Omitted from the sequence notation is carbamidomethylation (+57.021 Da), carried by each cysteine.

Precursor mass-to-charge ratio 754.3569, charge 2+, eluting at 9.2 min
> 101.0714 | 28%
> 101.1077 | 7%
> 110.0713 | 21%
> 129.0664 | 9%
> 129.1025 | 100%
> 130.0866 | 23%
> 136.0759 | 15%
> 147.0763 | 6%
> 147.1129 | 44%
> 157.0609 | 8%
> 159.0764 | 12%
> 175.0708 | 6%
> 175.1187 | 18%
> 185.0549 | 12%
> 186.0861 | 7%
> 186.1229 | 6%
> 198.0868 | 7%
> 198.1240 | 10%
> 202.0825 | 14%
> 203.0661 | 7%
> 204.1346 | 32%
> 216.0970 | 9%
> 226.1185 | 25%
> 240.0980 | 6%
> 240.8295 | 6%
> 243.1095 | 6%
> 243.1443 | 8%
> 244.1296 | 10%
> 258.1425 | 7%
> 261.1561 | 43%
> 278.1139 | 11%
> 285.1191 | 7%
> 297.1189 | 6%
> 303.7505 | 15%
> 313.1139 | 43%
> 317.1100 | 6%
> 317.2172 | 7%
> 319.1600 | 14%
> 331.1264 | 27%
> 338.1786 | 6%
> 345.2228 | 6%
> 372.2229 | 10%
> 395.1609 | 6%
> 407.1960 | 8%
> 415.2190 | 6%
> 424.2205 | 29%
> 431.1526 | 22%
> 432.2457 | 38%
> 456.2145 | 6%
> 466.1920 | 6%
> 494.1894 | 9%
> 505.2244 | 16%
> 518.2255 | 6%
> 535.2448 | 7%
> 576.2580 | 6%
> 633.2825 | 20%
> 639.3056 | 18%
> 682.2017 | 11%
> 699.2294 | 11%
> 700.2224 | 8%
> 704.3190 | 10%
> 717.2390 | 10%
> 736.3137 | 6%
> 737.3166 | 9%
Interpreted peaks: 147.1129 (y1), 204.1346 (y2), 319.1600 (y3), 505.2244 (y5), 576.2580 (y6), 633.2825 (y7), 704.3190 (y8), 129.1025 (y1-H2O), 130.0866 (y1-NH3), 186.1229 (y2-H2O), 198.1240 (b2-H2O), 101.1077 (a1)
Proposed sequence: KSASSTGANAGAGEDGK (90%)
Modified residues: none | Molecular formula: C58H98N20O27 | Bond coverage: 7 of 16 | Observed mass: 1506.699 Da

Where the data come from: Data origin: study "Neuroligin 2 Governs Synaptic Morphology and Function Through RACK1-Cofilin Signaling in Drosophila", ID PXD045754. The sample was obtained from Drosophila melanogaster. Recorded for this sample: extract: affinity pull-down. The protease here was trypsin. The peptide ions were fragmented by HCD; the mass spectrometer was Q Exactive.